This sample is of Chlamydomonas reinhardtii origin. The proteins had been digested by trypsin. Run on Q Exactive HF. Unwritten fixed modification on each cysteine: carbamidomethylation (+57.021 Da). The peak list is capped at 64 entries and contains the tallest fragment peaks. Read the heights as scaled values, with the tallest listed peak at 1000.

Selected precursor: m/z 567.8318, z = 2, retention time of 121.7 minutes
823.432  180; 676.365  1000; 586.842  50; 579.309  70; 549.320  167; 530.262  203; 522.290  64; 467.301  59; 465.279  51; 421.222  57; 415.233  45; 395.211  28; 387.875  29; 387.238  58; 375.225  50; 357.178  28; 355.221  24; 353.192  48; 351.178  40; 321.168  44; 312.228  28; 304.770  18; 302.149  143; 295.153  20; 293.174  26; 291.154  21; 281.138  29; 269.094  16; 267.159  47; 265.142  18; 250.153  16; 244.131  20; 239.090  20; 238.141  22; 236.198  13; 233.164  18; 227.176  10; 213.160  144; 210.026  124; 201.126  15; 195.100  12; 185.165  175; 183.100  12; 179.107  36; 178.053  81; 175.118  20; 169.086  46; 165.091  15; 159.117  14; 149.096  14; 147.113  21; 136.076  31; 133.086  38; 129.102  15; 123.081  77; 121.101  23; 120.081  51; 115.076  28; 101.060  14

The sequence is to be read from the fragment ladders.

From precursor m/z 567.8318 and charge 2+, the neutral mass comes to 1133.649 Da.

y series, C-terminal residue first, counted from water plus a proton (19.018):
y1 147.113: +128.095 = K
y3 375.225: +228.112 = a gap that fits D + L/I, or E + V, or M + P (order open)
y4 522.290: +147.065 = F
y5 579.309: +57.019 = G
y6 676.365: +97.056 = P
y7 823.432: +147.067 = F
The last y ion falls 311.22 short of MH+, which corresponds to a stretch that the mass alone does not identify

b ladder (N-terminus first), start = proton (1.007):
b2 213.160: +212.153 = a gap that fits L/I + V (order open)
b3 312.228: +99.068 = V

So far the sequence reads [212.153]VFPGF[228.112]K, with masses in place of the unread parts.

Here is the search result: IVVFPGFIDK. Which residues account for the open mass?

The gap of 212.153 is IV, calculated 212.152.
The gap of 228.112 is ID, calculated 228.111.
Peptide mass: 1133.648 Da (calculated).

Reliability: very high
Peak labels:
m/z 120.081: Imm-F
m/z 129.102: y1-H2O
m/z 147.113: y1
m/z 185.165: a2
m/z 213.160: b2
m/z 244.131: y2-H2O
m/z 302.149: int(FPG)
m/z 312.228: b3
m/z 375.225: y3
m/z 415.233: int(PGFI)
m/z 522.290: y4
m/z 530.262: int(PGFID)
m/z 579.309: y5
m/z 676.365: y6
m/z 823.432: y7